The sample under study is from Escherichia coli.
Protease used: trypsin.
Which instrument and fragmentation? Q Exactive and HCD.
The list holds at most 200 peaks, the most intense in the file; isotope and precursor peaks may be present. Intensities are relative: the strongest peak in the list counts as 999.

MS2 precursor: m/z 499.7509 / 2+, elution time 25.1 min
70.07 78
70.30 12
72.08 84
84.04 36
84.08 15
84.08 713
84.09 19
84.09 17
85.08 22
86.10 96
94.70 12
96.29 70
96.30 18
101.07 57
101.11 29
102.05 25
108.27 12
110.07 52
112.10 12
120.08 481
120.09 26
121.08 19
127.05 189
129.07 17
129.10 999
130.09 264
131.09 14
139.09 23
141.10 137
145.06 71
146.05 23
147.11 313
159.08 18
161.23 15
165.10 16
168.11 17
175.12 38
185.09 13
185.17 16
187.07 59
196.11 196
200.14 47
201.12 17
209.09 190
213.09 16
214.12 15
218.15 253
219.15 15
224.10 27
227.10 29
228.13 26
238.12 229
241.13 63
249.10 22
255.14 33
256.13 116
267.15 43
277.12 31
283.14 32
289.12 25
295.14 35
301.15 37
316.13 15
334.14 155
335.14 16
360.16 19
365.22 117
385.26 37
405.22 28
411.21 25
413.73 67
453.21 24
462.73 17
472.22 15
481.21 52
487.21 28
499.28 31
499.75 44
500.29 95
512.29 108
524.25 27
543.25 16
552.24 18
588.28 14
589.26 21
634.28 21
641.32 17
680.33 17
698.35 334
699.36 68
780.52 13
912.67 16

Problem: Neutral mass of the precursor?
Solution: That works out to 997.487 Da: (m/z − 1.00728) × 2.

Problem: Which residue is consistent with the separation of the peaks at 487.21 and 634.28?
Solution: The spacing comes out at 147.07. That corresponds to phenylalanine (F), residue mass 147.07.

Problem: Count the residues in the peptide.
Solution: 8 amino acid residues.

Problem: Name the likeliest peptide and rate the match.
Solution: (+57.02)-DKGEFFAK [85%]; or another sequence or form [15%]

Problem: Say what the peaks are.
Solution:
84.04 imm(E-H2O)
84.08 imm(K-NH3)
85.08 imm(K-NH3) 13C
101.11 imm(K)
102.05 imm(E)
120.08 imm(F)
121.08 imm(F) 13C
129.10 y1-H2O
130.09 y1-NH3
131.09 y1-NH3 13C
145.06 a1
147.11 y1
200.14 y2-H2O
201.12 y2-NH3
218.15 y2
283.14 b2-H2O
301.15 b2
316.13 internal-GEF-H2O
334.14 internal-GEF
335.14 internal-GEF 13C
365.22 y3
405.22 y7-NH3^2
413.73 y7^2
481.21 internal-GEFF
487.21 b4
499.75 precursor^2
512.29 y4
634.28 b5
641.32 y5
680.33 y6-H2O
698.35 y6
699.36 y6 13C